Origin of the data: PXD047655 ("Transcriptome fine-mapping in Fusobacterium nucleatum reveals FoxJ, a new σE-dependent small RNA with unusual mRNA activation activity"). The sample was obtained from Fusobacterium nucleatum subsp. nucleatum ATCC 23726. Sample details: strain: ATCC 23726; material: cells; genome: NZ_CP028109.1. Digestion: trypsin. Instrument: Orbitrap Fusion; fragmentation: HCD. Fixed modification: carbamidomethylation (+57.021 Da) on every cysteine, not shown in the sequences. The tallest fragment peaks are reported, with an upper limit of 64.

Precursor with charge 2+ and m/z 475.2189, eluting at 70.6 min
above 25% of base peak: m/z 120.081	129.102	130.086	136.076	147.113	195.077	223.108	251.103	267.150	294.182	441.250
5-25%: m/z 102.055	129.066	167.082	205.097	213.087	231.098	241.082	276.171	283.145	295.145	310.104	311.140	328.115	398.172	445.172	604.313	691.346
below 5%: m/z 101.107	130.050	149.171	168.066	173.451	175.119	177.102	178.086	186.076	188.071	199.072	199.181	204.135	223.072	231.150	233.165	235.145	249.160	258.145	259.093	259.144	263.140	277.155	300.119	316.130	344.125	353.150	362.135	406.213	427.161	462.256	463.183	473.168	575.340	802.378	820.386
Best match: EESYFFK
Assignment confidence: firm
Alternatives: none
Modified residues: none
Molecular formula: C46H60N8O14
Calculated monoisotopic mass: 948.4229 Da
Precursor mass error: +0.4 ppm
Share of listed intensity explained: 79%
Cleavages seen: 6 of 6
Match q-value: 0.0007
Source protein: Methionine--tRNA ligase (metG, Q8RE57)
Protein positions: 157-163
Stretches of unproven order: none
Fragment ions:
136.08 imm Y
294.18 y2
120.08 imm F
147.11 y1
223.11 int. SY-28
441.25 y3
129.10 y1-18
130.09 y1-17
251.10 int. SY
267.15 int. FF-28
102.06 a1
231.10 a2
241.08 b2-18
691.35 y5
398.17 int. SYF
283.15 int. YF-28
276.17 y2-18
604.31 y4
328.12 b3-18
311.14 int. YF
295.15 int. FF
277.16 y2-17
259.09 b2
802.38 y6-18
101.11 imm K
820.39 y6